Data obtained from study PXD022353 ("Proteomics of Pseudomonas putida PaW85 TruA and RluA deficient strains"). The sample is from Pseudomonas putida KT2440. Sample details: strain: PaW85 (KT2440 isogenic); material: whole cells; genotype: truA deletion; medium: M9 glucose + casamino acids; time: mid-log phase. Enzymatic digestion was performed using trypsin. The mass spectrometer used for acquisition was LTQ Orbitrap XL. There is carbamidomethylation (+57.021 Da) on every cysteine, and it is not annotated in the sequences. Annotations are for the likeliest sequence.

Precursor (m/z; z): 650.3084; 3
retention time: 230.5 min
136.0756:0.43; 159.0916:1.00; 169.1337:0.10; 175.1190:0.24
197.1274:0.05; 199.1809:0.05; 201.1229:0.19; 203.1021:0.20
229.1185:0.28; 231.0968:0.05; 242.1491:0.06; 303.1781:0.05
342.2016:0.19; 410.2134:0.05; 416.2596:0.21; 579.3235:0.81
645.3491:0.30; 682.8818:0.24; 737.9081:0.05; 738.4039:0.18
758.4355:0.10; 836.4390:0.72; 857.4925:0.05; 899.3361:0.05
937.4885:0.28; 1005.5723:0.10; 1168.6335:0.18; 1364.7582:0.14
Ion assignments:
y1 +R	175.1190
y2 +Q	303.1781
y3 +L	416.2596
y4 +Y	579.3235
y6 +WA	836.4390
y7 +T	937.4885
b2 +TE	231.0968
b7	899.3361
y6-NH3^2	410.2134
a2	203.1021
internal DL-CO	201.1229
internal DL	229.1185
internal LQ	242.1491
immonium Y	136.0756
immonium W	159.0916
Match: TEQDFYDLTWAYLQR
P(correct): 0.99
Mods: none; Molecular formula: C90H125N21O28; Matched intensity: 73%; Bonds covered: 8 of 14; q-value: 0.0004; Protein match: Adenine deaminase (PP_0591, Q88QA3); Protein positions: 70-84; Neutral mass: 1947.903 Da; Order not shown by the fragments: T1-E2, Q3-D7, W10-A11